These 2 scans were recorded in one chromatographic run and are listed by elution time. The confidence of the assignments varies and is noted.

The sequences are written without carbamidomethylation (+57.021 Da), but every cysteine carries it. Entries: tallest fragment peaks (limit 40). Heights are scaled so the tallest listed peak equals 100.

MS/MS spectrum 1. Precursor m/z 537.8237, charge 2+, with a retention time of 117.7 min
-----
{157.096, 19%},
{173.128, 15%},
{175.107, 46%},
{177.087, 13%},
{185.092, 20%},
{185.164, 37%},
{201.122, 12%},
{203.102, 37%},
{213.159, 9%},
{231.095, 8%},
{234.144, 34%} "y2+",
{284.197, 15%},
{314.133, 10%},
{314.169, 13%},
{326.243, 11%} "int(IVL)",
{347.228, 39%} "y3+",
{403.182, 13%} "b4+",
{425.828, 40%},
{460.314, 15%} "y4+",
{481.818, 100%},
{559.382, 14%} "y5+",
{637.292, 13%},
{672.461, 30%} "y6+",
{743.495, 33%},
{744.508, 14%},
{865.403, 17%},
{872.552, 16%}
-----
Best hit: ATETIVLLSK, probability 90%

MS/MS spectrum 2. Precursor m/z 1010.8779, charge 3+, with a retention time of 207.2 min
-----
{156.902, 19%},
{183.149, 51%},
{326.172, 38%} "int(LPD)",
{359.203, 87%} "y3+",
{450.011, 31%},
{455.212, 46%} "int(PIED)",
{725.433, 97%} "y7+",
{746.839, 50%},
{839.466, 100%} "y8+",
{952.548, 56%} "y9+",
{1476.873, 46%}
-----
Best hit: ILPIEDMPYLPDGTPIDVVLNPLGVPSR, probability 35%; alternatively ILPIEDMPYLPDGTPLDVVLNPLGVPSR, probability 25%
Mass alone cannot separate the I and L versions.

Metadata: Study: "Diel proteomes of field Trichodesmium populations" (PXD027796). Sample details: organism: Trichodesmium; material: colonies of mixed morphology; setting: open ocean surface, subtropical Atlantic; extract: SDS protein extract, tryptic digest. The proteins underwent trypsin digestion. Measured on Q Exactive HF.